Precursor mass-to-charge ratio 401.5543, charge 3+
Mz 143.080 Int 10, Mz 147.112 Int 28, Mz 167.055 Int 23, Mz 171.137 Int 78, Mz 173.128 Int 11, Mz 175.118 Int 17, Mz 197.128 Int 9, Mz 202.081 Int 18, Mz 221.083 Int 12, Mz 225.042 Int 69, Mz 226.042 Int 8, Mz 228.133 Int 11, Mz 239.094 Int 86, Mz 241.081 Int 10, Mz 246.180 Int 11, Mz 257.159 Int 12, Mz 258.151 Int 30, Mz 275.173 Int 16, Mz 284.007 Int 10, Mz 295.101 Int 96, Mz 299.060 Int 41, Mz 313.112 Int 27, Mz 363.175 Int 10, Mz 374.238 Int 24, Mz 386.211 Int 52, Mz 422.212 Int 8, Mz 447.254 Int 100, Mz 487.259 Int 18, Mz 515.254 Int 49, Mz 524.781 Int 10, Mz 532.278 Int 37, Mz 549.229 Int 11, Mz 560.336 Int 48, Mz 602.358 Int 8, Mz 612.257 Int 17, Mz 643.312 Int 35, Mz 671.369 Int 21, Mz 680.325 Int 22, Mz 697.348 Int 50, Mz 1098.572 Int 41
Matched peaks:
147.112: y1
246.180: y2
447.254: y4
560.336: y5
386.211: b3
515.254: b4
643.312: b5
671.369: y6-NH3
487.259: a4
Leading candidate: RTQEQISNVK, confident
Modifications: none
Elemental formula: C49H87N17O18
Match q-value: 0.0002
Protein: Isoform 2 of Nebulette (NEBL, O76041-2)
Position in protein: 112-121
Taxon: Homo sapiens
Residues the ladder does not order: R1-Q3, S7-N8

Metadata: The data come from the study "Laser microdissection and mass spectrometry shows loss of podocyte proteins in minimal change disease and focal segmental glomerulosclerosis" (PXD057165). Sample species: Homo sapiens. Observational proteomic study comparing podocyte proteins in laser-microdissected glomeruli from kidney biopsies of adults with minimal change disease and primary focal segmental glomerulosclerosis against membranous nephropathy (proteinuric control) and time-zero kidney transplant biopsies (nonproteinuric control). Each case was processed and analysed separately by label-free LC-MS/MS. Sample details: material: kidney glomeruli (laser-microdissected, FFPE biopsy); clinical group: control (time zero kidney transplant). Proteolytic enzyme: trypsin. The data come from Q Exactive.